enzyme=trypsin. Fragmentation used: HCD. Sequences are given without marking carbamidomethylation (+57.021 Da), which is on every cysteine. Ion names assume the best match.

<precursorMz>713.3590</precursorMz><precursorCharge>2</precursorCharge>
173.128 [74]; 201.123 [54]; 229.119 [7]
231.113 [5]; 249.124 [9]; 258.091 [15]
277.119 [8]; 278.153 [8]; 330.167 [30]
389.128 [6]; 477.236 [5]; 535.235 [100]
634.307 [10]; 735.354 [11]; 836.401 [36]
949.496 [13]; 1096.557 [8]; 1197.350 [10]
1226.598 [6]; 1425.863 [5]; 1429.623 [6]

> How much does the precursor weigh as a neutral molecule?
The calculation (m/z − 1.00728) × 2 returns 1424.703 Da.

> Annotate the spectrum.
278.15 y2 +MK | 535.24 y4 +PC | 634.31 y5 +V | 735.35 y6 +T | 836.40 y7 +T | 949.50 y8 +I | 1096.56 y9 +F | 201.12 b2 +TV | 330.17 b3 +E | 477.24 b4 +F | 173.13 a2 | 229.12 VE internal | 249.12 EF-CO internal | 258.09 PC internal | 277.12 EF internal

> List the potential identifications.
TVEFITTVPCMK
Estimated confidence: confident, 99%
Other contenders: n/a

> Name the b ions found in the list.
b2, b3 and b4.

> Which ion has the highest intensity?
Ion y4 is the peak at m/z 535.235: the last 4 residues (PCMK), charge 1+.

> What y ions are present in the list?
y2, y4, y5, y6, y7, y8 and y9.

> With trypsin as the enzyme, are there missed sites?
The peptide contains none.